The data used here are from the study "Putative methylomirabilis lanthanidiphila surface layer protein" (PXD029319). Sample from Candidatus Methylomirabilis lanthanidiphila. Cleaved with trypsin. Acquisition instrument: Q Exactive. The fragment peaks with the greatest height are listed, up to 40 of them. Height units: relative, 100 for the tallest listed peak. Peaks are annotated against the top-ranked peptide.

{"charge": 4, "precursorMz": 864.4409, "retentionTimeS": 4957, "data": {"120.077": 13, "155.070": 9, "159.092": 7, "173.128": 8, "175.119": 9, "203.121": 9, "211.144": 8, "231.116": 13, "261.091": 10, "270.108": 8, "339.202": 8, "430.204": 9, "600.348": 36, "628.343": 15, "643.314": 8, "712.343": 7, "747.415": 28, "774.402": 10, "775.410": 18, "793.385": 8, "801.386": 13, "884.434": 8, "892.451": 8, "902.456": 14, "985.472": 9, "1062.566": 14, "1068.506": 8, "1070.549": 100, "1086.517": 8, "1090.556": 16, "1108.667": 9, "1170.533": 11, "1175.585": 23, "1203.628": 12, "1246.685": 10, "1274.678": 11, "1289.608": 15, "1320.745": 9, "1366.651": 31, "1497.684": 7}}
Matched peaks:
ion	m/z
y1 +R	175.119
y6	600.348
y7 +F	747.415
y10 +DS(+27.99)L	1090.556
y11 +I	1203.628
y12 +A	1274.678
b4	430.204
b7 +GGV	643.314
b9 +SA	801.386
b14	1289.608
b8-H2O	712.343
b11-H2O	985.472
b12-H2O	1086.517
internal-PGD	270.108
internal-PLQ	339.202
Assignment: RSADGGVSATTTANPGDPLQANVAIDS(+27.99)LFPAASVR
Chance of being right: 30%
Not ruled out: RSADGGVSATTTANPGDPLQANVAIDSLFPAAS(+27.99)VR - 10%
Same sequence; the site is what is uncertain.